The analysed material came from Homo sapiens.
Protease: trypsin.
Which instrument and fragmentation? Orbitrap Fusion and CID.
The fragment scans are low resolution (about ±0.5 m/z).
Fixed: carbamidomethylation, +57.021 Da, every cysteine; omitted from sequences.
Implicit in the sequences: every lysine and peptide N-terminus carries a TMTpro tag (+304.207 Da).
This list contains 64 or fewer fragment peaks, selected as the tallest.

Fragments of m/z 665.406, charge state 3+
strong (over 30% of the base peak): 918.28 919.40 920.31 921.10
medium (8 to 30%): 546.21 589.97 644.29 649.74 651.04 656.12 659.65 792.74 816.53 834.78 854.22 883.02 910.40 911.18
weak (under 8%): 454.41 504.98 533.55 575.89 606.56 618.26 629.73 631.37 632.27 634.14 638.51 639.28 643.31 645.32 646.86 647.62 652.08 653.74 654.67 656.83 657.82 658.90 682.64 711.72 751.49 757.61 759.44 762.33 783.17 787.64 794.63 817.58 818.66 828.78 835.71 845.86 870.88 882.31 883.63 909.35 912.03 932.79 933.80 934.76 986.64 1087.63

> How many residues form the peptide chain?
14 residues in total.

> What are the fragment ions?
631.37  y6+
759.44  y7+ +Q
816.53  y8+ +G
986.64  y10+ +GL
1087.63  y11+ +T
794.63  b2+ +GK
589.97  b6++
854.22  b12++
910.40  b13++ +L
659.65  prec-H2O+++
817.58  y8+ isotope

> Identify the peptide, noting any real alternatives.
GKLTGLGQSNAALR (confidence 99%)

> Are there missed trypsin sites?
The sequence shows 1: after K2.

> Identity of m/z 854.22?
m/z 854.22 is due to b12++, that is, the first 12 residues (GKLTGLGQSNAA), charge 2+.

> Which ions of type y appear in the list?
y6, y7, y8, y10 and y11.

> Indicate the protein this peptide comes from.
Golgin subfamily A member 3 (GOLGA3, Q08378), residues 1119 to 1132.